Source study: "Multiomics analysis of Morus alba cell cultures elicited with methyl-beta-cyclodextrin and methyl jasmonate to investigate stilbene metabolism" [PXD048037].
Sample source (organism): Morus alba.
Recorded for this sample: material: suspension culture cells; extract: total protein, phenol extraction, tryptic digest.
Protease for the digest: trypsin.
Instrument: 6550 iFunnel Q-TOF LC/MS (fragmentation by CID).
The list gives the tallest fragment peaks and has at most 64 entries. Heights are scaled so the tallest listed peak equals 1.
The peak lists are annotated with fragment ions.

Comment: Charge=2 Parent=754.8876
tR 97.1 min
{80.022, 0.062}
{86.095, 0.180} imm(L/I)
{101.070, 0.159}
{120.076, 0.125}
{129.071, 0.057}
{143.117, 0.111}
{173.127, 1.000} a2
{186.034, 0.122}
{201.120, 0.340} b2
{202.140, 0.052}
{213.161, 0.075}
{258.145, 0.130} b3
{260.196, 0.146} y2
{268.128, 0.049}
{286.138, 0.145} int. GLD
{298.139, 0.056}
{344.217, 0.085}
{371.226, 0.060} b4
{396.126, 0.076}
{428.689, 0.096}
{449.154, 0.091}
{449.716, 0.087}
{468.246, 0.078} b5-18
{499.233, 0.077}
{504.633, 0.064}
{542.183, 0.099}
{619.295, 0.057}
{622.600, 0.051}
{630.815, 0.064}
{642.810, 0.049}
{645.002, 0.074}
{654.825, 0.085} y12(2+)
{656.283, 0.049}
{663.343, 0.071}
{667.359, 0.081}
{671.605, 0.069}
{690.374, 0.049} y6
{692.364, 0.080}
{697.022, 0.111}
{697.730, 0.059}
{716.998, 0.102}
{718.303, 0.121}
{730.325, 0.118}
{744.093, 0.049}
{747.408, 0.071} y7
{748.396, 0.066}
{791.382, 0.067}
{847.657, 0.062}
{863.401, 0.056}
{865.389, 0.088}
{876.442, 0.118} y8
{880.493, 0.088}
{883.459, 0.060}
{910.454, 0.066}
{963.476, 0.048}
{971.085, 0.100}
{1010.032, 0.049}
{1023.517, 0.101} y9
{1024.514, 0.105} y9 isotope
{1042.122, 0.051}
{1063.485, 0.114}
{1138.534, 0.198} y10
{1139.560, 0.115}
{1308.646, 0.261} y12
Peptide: TVGLDFEGMIADIK 99%
Modified residues: none; Formula: C67H109N15O22S; Intensity explained: 45%; Cleavages seen: 8 of 13; Protein match: Aspartate aminotransferase (L484_014455, W9QJN2); Neutral mass: 1507.761 Da; Stretches of unproven order: T1-V2, M9-D12, I13-K14